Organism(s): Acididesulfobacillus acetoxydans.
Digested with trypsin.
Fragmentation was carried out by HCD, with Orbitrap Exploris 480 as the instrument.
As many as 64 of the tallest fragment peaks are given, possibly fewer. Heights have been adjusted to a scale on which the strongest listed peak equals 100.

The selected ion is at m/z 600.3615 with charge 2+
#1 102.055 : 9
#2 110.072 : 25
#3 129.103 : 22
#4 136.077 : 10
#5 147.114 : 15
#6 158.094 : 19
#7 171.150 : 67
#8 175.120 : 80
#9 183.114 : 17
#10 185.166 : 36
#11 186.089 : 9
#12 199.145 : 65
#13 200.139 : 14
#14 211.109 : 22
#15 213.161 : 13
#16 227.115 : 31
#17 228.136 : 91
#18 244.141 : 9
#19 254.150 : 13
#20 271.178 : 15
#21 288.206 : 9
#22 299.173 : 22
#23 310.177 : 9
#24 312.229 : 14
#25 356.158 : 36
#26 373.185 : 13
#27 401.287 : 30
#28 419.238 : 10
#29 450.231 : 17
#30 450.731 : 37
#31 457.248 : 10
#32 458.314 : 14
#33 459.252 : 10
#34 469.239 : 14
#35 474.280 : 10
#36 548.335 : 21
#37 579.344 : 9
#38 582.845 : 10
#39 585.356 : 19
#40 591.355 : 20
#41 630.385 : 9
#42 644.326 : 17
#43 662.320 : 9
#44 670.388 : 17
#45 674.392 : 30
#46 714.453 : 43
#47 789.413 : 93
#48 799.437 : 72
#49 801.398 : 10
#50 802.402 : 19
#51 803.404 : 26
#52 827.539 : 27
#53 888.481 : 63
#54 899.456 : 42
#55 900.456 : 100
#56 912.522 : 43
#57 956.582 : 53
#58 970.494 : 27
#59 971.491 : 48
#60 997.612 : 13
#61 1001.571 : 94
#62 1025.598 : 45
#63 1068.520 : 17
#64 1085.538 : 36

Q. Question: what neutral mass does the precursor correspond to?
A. 1198.708 Da, which is the difference m/z − 1.00728 multiplied by 2.

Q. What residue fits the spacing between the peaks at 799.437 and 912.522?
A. Gap 113.085: leucine or isoleucine (L/I), residue mass 113.084.

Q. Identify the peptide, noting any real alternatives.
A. SREILAELLR
How sure: very strong
Other candidates: none found

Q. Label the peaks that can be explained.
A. {"102.055": "imm E", "158.094": "y1-NH3", "175.120": "y1", "227.115": "b2-NH3", "244.141": "b2", "271.178": "y2-NH3", "288.206": "y2", "356.158": "b3-NH3", "373.185": "b3", "401.287": "y3", "469.239": "b4-NH3", "548.335": "y9-NH3^2+", "591.355": "p-H2O^2+", "670.388": "b6", "714.453": "y6", "799.437": "b7", "827.539": "y7", "912.522": "b8", "956.582": "y8", "997.612": "a9", "1025.598": "b9"}
Probably mixed in: VVLVDTDIGLR, 2+, precursor 600.36. Ions: b2 199.145, b3 312.229, y4 458.314, y7 789.413, y8 888.481, y9 1001.571